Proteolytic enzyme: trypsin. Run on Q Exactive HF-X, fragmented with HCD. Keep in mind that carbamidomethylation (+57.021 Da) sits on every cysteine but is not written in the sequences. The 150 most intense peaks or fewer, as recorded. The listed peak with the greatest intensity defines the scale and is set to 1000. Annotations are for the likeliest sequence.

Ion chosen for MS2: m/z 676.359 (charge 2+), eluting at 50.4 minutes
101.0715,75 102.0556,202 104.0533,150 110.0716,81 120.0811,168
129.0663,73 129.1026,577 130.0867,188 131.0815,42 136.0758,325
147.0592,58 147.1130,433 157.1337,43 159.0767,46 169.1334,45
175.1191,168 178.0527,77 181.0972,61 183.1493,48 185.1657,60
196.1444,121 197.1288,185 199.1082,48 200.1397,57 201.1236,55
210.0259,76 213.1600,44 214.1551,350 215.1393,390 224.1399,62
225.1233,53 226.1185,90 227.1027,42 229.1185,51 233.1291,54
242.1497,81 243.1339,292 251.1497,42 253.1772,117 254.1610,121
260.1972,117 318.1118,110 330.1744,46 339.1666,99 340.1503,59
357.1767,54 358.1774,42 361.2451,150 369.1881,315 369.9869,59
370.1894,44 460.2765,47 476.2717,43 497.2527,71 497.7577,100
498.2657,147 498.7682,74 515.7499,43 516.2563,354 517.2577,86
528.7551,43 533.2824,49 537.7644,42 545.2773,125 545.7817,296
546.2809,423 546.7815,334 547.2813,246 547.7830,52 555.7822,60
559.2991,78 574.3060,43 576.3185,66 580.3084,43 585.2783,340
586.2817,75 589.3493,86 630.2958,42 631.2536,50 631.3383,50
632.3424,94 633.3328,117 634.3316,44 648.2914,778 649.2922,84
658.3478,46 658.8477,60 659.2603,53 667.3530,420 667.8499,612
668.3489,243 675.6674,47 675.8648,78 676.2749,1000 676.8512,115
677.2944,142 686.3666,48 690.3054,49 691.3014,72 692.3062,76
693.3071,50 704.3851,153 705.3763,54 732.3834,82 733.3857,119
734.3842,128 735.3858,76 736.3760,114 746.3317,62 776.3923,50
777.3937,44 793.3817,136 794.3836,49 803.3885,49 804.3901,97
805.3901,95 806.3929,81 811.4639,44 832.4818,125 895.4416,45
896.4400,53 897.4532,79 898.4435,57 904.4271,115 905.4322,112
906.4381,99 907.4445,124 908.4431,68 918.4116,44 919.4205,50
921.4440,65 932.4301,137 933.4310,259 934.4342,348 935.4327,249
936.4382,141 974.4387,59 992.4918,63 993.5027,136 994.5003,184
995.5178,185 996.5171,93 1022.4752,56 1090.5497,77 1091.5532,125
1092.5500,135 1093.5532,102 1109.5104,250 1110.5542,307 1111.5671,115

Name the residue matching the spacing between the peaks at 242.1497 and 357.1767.
With a residue mass of 115.0269, aspartate (D) matches the gap of 115.0270.

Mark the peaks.
147.1130 = y1 +K, 260.1972 = y2 +L, 361.2451 = y3 +T, 476.2717 = y4 +D, 589.3493 = y5 +L, 704.3851 = y6 +D, 832.4818 = y7 +K, 498.2657 = y8²⁺ +Y, 1110.5542 = y9 +D, 555.7822 = y9²⁺, 242.1497 = b2 +QI, 357.1767 = b3 +D, 129.1026 = y1-H2O, 130.0867 = y1-NH3, 686.3666 = y6-H2O, 1092.5500 = y9-H2O, 224.1399 = b2-H2O, 225.1233 = b2-NH3, 339.1666 = b3-H2O, 340.1503 = b3-NH3, 746.3317 = b6-NH3, 974.4387 = b8-NH3, 537.7644 = b9-H2O²⁺, 101.0715 = a1, 214.1551 = a2, 667.3530 = precursor-H2O²⁺, 667.8499 = precursor-NH3²⁺, 136.0758 = Y immonium, 498.7682 = y8²⁺ 13C, 668.3489 = precursor-NH3²⁺ 13C, 1093.5532 = y9-H2O 13C, 1111.5671 = y9 13C

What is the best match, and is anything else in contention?
QIDYKDLDTLK 99%

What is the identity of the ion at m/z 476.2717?
The ion y4 gives the peak at m/z 476.2717; it corresponds to the last 4 residues (DTLK), charge 1+.

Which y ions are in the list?
y1, y2, y3, y4, y5, y6, y7, y8 and y9.

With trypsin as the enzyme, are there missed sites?
1, C-terminal to K5.

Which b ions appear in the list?
b2 and b3.